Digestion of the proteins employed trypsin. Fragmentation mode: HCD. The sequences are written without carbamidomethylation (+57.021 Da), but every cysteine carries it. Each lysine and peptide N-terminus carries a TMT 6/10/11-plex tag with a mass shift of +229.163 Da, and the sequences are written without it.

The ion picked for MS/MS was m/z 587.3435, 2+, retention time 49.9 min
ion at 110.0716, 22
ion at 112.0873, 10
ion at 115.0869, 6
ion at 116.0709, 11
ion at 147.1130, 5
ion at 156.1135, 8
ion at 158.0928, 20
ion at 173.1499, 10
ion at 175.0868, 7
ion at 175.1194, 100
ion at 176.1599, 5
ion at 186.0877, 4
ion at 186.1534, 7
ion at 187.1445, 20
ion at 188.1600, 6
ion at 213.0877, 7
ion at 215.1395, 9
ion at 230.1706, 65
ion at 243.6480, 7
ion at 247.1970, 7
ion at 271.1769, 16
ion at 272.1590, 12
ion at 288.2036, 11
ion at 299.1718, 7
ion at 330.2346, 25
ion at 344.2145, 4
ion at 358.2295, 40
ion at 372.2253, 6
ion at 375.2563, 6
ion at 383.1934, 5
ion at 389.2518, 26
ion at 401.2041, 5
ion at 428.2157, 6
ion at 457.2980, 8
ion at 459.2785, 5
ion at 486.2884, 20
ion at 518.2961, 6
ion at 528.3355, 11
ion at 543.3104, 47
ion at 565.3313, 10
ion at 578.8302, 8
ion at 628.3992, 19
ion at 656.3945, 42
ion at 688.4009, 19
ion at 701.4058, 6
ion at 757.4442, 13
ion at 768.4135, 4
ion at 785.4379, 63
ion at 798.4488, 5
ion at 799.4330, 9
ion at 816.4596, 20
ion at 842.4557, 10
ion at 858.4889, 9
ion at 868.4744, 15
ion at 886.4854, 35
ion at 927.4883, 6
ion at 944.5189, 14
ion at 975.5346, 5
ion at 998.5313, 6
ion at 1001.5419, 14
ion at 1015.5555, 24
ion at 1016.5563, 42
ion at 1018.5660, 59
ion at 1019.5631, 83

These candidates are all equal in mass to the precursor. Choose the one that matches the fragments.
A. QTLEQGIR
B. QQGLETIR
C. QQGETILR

The answer is QQGLETIR, option B.

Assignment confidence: high
Peak identities: y1 175.12, y2 288.20, y3 389.25, y4 518.30, y6 688.40, y7 816.46, b1 358.23, b2 486.29, b3 543.31, b4 656.39, b5 785.44, b6 886.49, y1-NH3 158.09, y2-NH3 271.18, y3-NH3 372.23, y7-H2O 798.45, y7-NH3 799.43, b5-NH3 768.41, b6-H2O 868.47, a1 330.23, a4 628.40, a5 757.44, a6 858.49, precursor-NH3²⁺ 578.83, internal QG 186.09, internal TI-CO 187.14, internal TI 215.14, internal QGL 299.17, internal GLET 401.20, internal QGLE 428.22, imm(R-NH3) 112.09, cleaved tag 230.17